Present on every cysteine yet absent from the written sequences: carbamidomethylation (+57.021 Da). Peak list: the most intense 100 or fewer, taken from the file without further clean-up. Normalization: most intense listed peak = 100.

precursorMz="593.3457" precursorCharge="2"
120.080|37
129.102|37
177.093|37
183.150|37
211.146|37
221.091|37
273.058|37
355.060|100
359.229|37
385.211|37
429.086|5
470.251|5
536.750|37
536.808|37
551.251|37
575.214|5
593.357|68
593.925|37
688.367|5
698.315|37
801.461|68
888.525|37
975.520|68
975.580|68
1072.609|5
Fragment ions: 183.150 = a2; 211.146 = b2; 385.211 = b4; 536.808 = y10++; 593.357 = parent++; 888.525 = y8; 1072.609 = y10
Proposed peptide: LPSSLSELALR [high, 99%]
Calculated monoisotopic mass: 1184.6765 Da | Share of listed intensity explained: 27% | Bond coverage: 4 of 10 | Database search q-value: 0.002 | Residues the ladder does not order: L5-R11

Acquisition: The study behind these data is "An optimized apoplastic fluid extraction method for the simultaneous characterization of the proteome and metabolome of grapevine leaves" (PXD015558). The material is from Vitis vinifera. The sample: material: leaf apoplastic fluid; extract: apoplastic proteins, methanol/ammonium acetate precipitated, in-gel trypsin digest. The protein sample was treated with trypsin for digestion. Note that the instrument was TripleTOF 6600.